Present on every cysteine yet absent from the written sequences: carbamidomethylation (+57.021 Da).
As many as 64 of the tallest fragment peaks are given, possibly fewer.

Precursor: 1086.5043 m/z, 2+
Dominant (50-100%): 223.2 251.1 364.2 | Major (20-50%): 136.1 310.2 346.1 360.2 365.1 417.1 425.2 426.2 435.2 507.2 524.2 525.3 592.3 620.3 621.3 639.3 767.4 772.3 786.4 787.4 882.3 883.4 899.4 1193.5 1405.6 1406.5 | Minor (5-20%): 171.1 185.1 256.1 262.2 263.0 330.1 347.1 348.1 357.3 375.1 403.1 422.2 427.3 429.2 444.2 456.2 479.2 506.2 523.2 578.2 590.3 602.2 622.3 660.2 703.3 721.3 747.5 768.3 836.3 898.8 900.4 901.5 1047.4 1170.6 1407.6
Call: SYIAACTPDFFLFDVDYK
Confidence: almost certain
Next best: nothing close
Mods: only the fixed ones | Calculated mass: 2170.9921 Da | Mass error: +0.9 ppm | Intensity explained: 51% | Backbone bonds with an ion: 12 of 17 | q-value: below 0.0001 | From protein: Redoxin (Tery_3842, Q10XZ0) | Species: Trichodesmium erythraeum
Assignments: 136.1 = imm Y; 223.2 = a2; 251.1 = b2; 310.2 = y2; 346.1 = b3-H2O; 364.2 = b3; 365.1 = b3 iso1; 417.1 = b4-H2O; 425.2 = y3; 435.2 = b4; 506.2 = b5; 507.2 = y4-NH3; 524.2 = y4; 639.3 = y5; 703.3 = y11(2+); 767.4 = b7; 786.4 = y6; 836.3 = a8; 899.4 = y7; 900.4 = y7 iso1; 1193.5 = y9; 1405.6 = y11; 1406.5 = y11 iso1

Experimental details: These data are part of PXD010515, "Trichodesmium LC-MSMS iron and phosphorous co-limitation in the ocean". The sample under study is from Trichodesmium erythraeum IMS101. Sample details: strain: IMS101. Proteins were proteolysed with trypsin. The measurements were made on Orbitrap Fusion. Fragment tolerance: 0.5 m/z.